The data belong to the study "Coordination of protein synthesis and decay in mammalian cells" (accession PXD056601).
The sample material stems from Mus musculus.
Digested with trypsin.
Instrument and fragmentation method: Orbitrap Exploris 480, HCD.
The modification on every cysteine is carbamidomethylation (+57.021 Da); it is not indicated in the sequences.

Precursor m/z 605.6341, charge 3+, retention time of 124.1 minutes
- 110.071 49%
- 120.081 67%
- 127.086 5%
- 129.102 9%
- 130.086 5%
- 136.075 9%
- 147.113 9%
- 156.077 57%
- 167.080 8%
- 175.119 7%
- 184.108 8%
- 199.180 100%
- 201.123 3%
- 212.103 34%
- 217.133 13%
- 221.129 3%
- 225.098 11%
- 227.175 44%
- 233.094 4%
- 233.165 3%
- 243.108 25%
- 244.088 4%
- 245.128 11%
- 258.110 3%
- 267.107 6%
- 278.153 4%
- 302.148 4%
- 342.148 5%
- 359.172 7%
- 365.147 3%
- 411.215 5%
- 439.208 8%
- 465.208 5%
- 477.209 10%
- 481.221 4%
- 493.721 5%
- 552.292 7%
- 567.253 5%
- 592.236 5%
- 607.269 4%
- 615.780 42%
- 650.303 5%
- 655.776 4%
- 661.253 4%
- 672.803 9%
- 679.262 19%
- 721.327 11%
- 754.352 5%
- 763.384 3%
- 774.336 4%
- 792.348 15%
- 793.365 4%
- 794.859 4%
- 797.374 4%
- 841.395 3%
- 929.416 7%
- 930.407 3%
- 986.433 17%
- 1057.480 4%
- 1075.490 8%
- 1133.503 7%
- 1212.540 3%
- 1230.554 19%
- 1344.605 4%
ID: LIFPNPFGHLSDSFSH (high, 99%)
Elemental formula: C86H119N21O23; Theoretical neutral mass: 1813.8788 Da; Intensity explained: 83%; Bond coverage: 13 of 15; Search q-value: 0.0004; Source protein: Sequestosome-1 (Sqstm1, Q64337); Residues: 166-181; Specificity: one end was not made by the enzyme
Explained peaks: 110.071 = Imm-H; 120.081 = Imm-F; 156.077 = y1; 184.108 = internal PN-CO; 199.180 = a2; 201.123 = internal LS; 212.103 = internal PN; 217.133 = internal FP-CO; 225.098 = y2-H2O; 227.175 = b2; 243.108 = y2; 245.128 = internal FP; 302.148 = internal PFG; 359.172 = internal FPN; 439.208 = internal PFGH; 465.208 = y8++; 477.209 = y4; 481.221 = y13+++; 493.721 = y9++; 552.292 = internal PFGHL; 567.253 = y10++; 592.236 = y5; 615.780 = y11++; 650.303 = internal PNPFGH; 661.253 = y6-H2O; 672.803 = y12++; 679.262 = y6; 721.327 = y13++; 774.336 = y7-H2O; 792.348 = y7; 794.859 = y14++; 929.416 = y8; 986.433 = y9; 1133.503 = y10; 1212.540 = y11-H2O; 1230.554 = y11; 1344.605 = y12